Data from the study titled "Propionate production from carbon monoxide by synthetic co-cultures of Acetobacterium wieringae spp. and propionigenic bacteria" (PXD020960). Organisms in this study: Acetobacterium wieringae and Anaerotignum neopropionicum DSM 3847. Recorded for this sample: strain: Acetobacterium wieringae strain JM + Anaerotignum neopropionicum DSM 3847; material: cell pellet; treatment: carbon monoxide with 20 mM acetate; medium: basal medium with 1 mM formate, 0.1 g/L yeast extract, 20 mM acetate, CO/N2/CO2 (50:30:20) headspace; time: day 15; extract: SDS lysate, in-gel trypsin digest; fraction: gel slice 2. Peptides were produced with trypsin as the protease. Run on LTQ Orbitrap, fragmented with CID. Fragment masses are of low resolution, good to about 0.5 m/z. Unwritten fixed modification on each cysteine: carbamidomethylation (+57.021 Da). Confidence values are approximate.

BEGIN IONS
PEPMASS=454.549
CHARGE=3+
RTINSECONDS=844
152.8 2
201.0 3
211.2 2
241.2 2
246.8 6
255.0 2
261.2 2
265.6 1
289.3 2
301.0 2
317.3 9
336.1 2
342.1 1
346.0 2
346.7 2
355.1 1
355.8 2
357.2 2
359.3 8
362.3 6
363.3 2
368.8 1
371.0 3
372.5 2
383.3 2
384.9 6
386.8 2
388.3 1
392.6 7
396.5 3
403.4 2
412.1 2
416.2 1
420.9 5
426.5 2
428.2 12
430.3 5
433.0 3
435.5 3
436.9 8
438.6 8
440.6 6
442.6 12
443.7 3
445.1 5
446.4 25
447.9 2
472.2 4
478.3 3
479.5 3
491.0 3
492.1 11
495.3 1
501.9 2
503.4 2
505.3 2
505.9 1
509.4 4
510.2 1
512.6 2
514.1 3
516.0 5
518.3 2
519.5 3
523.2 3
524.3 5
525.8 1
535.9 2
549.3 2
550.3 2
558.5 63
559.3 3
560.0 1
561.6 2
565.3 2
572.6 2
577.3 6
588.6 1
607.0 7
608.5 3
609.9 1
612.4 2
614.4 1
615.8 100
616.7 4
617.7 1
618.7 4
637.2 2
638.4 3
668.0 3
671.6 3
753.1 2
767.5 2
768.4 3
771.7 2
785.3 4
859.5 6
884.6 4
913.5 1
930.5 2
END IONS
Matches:
1) MDGKAPANMEAAR, probability 0.99
Monoisotopic mass: 1360.6228 Da
Backbone bonds with an ion: 7 of 12
Protein match: Endo-1,4-beta-xylanase A (xynA1_1, A0A136WID8)
Organism: Anaerotignum neopropionicum
Order taken from the database: G3-K4, P6-N8, A11-R13
Assignments: 317.3 y3; 428.2 y4-H2O; 430.3 y8 2+; 446.4 y4; 558.5 y11 2+; 577.3 y5; 615.8 y12 2+; 785.3 b8; 859.5 y8; 930.5 y9